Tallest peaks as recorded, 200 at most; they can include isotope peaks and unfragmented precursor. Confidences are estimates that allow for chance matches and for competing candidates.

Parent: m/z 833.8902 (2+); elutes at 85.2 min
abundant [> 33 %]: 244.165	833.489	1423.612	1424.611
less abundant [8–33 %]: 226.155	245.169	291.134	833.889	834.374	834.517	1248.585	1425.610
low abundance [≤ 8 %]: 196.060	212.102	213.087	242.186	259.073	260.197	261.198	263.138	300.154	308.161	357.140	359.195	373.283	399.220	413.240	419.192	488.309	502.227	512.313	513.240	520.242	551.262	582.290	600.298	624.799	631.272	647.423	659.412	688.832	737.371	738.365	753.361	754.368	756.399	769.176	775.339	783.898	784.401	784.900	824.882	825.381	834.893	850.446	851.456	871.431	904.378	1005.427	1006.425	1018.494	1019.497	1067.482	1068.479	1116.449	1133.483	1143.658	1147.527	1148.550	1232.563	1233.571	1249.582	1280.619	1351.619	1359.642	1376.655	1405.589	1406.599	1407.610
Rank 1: [Formyl]-YVQTEFDRPGSDPK
Match confidence: high, 90%
Runners-up: nothing close
Mods: formylation on the N-terminus | Chemical formula: C73H107N19O26 | Precursor mass error: +1.4 ppm | Share of listed intensity explained: 66% | Protein match: Porin (aq_1862, O67714) | Protein positions: 321-334 | Organism: Aquifex aeolicus | Residues whose order the peaks leave open: P9-S11, P13-K14
Marked peaks:
213.087: internal DP
226.155: y2-H2O
244.165: y2
245.169: y2 isotope
263.138: a2
291.134: b2
357.140: internal PGSD
359.195: y3
419.192: b3
502.227: b4-H2O
520.242: b4
582.290: y6-H2O
600.298: y6
624.799: y11++
631.272: b5-H2O
688.832: y12++
738.365: y13++
756.399: y7
824.882: prec-H2O++
825.381: prec-NH3++
833.889: prec++
871.431: y8
1018.494: y9
1019.497: y9 isotope
1067.482: b8
1068.479: b8 isotope
1147.527: y10
1248.585: y11
1249.582: y11 isotope
1376.655: y12
1405.589: b12-H2O
1406.599: b12-H2O isotope
1407.610: b12-H2O 2nd isotope
1423.612: b12
1424.611: b12 isotope
1425.610: b12 2nd isotope

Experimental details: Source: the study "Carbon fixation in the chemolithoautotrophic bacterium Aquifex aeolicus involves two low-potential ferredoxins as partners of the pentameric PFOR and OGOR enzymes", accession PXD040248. Taxonomy: Aquifex aeolicus. The sample: strain: VF5; material: cells; medium: SME mineral medium with thiosulfate under H2/CO2; time: late exponential phase; extract: total protein extract (5% SDS), S-Trap digestion. The proteins underwent trypsin digestion. Setup: Q Exactive, HCD.